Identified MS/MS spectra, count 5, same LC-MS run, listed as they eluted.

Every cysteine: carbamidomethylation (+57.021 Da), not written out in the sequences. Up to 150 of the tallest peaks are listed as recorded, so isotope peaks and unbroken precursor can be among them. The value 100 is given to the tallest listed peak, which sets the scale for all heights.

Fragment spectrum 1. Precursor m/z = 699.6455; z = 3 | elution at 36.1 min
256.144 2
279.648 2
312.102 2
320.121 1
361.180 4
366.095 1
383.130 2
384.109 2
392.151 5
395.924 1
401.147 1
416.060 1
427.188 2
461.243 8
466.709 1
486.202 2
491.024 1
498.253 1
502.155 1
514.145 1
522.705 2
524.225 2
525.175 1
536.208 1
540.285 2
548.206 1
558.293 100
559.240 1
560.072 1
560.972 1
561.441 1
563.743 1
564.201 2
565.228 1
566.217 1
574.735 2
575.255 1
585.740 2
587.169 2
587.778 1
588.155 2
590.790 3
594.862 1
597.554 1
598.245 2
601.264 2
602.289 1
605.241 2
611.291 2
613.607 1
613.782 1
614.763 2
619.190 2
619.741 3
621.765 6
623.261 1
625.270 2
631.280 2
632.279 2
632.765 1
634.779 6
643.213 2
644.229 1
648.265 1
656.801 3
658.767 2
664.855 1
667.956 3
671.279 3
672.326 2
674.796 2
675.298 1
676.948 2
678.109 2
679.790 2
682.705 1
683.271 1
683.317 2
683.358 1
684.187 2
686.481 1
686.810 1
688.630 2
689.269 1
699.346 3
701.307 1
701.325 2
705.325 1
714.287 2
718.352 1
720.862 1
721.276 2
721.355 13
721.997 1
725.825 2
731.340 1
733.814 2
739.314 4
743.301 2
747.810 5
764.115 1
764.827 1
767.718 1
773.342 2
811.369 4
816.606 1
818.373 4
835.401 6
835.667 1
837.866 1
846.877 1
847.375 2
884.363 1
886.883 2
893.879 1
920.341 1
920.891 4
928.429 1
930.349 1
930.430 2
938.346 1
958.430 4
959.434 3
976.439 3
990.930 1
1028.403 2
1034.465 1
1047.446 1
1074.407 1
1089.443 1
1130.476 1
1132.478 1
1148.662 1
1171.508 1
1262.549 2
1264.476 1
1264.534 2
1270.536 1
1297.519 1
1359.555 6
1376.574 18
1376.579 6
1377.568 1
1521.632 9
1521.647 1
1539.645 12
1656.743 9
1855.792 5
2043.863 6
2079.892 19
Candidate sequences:
1. ELYSHAQFGDNNYPSQAR, 0.90
Cleavages seen: 7 of 17
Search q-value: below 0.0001
Residues whose order the peaks leave open: E1-A6, G9-N11, S15-R18
What each peak is: 279.648 (y5++); 320.121 (internal FGD); 361.180 (y6++); 392.151 (internal NNY); 461.243 (y4); 466.709 (y8-NH3++); 524.225 (y9-NH3++); 540.285 (y5-H2O); 558.293 (y5); 623.261 (b11-NH3++); 634.779 (y11++); 679.790 (b12-H2O++); 683.317 (b6-H2O); 701.325 (b6); 721.355 (y6); 725.825 (y13-NH3++); 811.369 (b7-H2O); 818.373 (y7-NH3); 835.401 (y7); 837.866 (y15-NH3++); 958.430 (b8-H2O); 959.434 (b8-H2O M+1); 976.439 (b8); 1047.446 (y9-NH3); 1130.476 (b10-H2O); 1262.549 (b11); 1359.555 (b12-NH3); 1376.579 (b12); 1521.632 (b13-H2O); 1539.645 (b13)

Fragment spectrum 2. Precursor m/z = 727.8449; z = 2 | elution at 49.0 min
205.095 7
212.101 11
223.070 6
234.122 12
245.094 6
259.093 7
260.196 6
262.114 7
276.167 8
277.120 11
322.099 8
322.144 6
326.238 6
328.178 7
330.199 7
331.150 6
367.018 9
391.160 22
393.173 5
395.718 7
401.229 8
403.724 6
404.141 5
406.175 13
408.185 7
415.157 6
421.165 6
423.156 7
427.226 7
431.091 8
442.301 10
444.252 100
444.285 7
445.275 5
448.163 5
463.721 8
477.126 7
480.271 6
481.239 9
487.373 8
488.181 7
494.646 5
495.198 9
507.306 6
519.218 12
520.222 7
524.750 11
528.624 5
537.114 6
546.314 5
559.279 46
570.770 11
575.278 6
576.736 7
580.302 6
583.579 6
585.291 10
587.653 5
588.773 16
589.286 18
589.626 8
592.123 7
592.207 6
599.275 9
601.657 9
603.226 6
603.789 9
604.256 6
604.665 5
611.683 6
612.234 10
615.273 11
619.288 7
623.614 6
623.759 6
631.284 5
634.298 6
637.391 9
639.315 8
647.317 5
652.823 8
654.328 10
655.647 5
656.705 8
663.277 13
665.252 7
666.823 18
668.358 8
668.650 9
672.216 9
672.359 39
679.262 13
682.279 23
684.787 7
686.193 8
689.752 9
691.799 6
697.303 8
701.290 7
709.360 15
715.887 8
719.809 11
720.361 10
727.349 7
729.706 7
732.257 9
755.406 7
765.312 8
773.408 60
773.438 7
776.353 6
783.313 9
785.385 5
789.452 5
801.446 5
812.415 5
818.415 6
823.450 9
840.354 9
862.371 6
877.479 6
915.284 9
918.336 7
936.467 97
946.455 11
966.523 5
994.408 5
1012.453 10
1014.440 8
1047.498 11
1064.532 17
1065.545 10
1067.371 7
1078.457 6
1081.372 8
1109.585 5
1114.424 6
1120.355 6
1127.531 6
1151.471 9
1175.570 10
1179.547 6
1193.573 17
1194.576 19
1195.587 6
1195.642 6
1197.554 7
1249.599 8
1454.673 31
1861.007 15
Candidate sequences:
1. NFEQYTLDPATR, 0.99
Cleavages seen: 8 of 11
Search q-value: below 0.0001
Residues whose order the peaks leave open: N1-F2, P9-A10, T11-R12
What each peak is: 234.122 (a2); 245.094 (b2-NH3); 262.114 (b2); 276.167 (y2); 328.178 (y6-NH3++); 391.160 (b3); 393.173 (internal QYT); 421.165 (internal EQY); 427.226 (y4-NH3); 444.252 (y4); 519.218 (b4); 520.222 (b4 M+1); 559.279 (y5); 588.773 (y10-NH3++); 665.252 (b5-NH3); 672.359 (y6); 682.279 (b5); 755.406 (y7-H2O); 765.312 (b6-H2O); 773.408 (y7); 783.313 (b6); 936.467 (y8); 994.408 (b8-NH3); 1047.498 (y9-NH3); 1064.532 (y9); 1065.545 (y9 M+1); 1175.570 (y10-H2O); 1193.573 (y10); 1194.576 (y10 M+1); 1195.587 (y10 M+2); 1454.673 (parent)

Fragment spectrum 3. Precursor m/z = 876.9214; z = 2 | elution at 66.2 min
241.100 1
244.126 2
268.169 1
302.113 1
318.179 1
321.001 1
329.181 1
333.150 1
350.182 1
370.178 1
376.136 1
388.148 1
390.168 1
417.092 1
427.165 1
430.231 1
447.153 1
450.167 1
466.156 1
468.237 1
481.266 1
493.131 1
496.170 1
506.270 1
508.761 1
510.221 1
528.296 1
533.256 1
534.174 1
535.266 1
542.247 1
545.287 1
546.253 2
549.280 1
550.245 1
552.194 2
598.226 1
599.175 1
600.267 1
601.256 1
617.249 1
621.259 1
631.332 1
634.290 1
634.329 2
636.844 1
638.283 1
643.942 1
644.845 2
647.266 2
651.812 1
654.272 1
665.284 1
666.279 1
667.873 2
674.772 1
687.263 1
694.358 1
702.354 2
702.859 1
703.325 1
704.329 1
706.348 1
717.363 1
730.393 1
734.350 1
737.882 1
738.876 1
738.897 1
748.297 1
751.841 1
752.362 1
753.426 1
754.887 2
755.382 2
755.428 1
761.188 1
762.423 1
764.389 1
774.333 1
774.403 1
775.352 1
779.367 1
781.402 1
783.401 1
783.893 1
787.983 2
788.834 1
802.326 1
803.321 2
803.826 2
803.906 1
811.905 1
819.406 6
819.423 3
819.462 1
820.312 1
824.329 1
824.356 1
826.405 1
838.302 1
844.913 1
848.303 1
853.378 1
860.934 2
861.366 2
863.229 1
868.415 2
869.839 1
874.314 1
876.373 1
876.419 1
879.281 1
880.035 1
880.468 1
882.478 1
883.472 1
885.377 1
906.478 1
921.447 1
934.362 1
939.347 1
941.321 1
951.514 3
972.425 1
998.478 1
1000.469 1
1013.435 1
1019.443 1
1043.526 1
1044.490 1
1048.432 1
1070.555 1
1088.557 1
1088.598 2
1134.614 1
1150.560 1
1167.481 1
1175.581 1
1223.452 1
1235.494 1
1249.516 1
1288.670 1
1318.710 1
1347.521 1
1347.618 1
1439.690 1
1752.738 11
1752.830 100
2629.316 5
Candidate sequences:
1. DYADSIHAVFVETSAK, 0.99
Cleavages seen: 12 of 15
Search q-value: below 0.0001
Residues whose order the peaks leave open: T13-K16
What each peak is: 447.153 (b4-H2O); 534.174 (b5-H2O); 535.266 (y5); 552.194 (b5); 634.329 (y6); 644.845 (y12++); 647.266 (b6-H2O); 665.284 (b6); 702.354 (y13++); 702.859 (y13++ M+1); 737.882 (y14++); 764.389 (y7-NH3); 774.333 (a7); 781.402 (y7); 802.326 (b7); 819.406 (y15++); 868.415 (parent-NH3++); 880.468 (y8); 951.514 (y9); 972.425 (b9); 1070.555 (y10-H2O); 1088.557 (y10); 1288.670 (y12); 1347.618 (b12); 1752.830 (parent)

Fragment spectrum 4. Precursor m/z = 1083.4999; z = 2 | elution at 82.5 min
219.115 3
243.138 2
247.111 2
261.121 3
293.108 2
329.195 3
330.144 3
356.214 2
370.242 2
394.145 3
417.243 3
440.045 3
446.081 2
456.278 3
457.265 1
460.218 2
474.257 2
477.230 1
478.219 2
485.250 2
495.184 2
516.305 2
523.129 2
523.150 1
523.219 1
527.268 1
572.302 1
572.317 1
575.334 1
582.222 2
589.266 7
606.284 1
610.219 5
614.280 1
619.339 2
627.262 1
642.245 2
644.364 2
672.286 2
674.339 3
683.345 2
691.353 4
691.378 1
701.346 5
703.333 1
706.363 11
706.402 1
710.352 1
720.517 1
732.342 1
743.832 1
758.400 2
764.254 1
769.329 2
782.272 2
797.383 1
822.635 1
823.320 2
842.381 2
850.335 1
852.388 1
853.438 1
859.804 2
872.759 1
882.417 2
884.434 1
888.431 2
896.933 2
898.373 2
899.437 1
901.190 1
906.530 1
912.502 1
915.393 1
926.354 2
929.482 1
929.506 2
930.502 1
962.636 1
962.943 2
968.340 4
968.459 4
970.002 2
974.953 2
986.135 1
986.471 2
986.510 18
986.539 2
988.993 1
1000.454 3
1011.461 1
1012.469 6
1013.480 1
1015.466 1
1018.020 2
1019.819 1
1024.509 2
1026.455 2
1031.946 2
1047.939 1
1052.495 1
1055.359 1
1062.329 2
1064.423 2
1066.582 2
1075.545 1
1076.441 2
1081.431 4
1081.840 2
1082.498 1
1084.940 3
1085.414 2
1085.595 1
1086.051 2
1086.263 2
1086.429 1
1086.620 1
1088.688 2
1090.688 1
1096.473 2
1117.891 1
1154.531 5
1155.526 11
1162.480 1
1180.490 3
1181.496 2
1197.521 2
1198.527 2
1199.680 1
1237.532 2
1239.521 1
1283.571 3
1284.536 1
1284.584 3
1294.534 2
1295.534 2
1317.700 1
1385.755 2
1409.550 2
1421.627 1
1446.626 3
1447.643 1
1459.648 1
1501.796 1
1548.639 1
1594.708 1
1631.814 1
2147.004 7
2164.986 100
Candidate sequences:
1. M(ox)VM(ox)ESGDWLVGGDLQVLER, 0.90
Cleavages seen: 13 of 18
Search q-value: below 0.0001
Residues whose order the peaks leave open: M1-V2, E4-S5, G6-D7, L17-R19
What each peak is: 219.115 (a2); 247.111 (b2); 330.144 (b3-CH4SO); 394.145 (b3); 417.243 (y3); 485.250 (y9-NH3++); 516.305 (y4); 582.222 (a5); 610.219 (b5); 644.364 (y5); 764.254 (b7-H2O); 782.272 (b7); 929.506 (y8); 930.502 (y8 M+1); 968.340 (b8); 986.539 (y9); 1081.431 (b9); 1085.595 (y10); 1162.480 (b10-H2O); 1180.490 (b10); 1181.496 (b10 M+1); 1237.532 (b11); 1294.534 (b12); 1295.534 (b12 M+1); 1409.550 (b13)
Another precursor seems to contribute: IEIESFYEGEDFSETLTR, charge 2, m/z 1082.98; its peaks: 356.214 (b3); 619.339 (y5); 853.438 (y7); 882.417 (b7); 968.459 (y8); 1011.461 (b8); 1154.531 (y10); 1197.521 (b10); 1283.571 (y11); 1446.626 (y12)

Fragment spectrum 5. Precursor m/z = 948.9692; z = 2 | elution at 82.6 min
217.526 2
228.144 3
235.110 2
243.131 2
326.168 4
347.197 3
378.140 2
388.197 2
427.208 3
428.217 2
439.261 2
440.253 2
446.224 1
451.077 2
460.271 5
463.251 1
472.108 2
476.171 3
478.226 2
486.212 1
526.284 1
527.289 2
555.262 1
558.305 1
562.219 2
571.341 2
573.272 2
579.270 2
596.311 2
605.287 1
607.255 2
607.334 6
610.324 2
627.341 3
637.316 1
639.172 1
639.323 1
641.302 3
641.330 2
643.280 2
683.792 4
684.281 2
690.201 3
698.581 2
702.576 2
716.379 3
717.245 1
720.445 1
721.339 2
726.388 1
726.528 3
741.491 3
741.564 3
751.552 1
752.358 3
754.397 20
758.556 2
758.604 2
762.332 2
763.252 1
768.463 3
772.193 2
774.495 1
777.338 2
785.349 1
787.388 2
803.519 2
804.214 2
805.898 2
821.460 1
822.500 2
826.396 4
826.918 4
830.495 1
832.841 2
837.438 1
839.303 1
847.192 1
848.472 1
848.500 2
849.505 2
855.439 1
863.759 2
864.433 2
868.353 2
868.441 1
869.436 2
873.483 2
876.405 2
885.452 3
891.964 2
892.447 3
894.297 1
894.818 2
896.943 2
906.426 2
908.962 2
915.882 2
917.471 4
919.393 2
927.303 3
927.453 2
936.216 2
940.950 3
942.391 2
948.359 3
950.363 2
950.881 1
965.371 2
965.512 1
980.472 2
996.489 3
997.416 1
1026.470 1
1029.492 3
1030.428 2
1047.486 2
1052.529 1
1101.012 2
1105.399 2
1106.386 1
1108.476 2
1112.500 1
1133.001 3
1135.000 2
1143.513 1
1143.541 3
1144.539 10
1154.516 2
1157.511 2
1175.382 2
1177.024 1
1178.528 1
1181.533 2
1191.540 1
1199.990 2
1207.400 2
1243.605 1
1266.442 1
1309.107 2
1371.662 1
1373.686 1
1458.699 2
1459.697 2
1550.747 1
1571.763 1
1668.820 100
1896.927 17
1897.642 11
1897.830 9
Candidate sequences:
1. DIPISEVNQM(ox)FFLEAK, 0.99
Cleavages seen: 11 of 15
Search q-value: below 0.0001
Residues whose order the peaks leave open: D1-I2, E6-V7, E14-K16
What each peak is: 243.131 (internal LE); 326.168 (b3); 347.197 (y3); 439.261 (b4); 460.271 (y4); 526.284 (b5); 555.262 (internal M(ox)FFL); 607.334 (y5); 637.316 (b6-H2O); 721.339 (y12-NH3++); 754.397 (b7); 826.396 (y14-NH3++); 868.441 (b8); 996.489 (b9); 1029.492 (y8); 1143.541 (b10); 1371.662 (y11); 1458.699 (y12); 1459.697 (y12 M+1); 1550.747 (b13); 1571.763 (y13); 1668.820 (y14); 1896.927 (parent)

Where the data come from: Derived from Bos taurus. Sample conditions: material: pool of 4 embryos; time: 4-6 cell stage. Protease for the digest: trypsin. Acquired on timsTOF.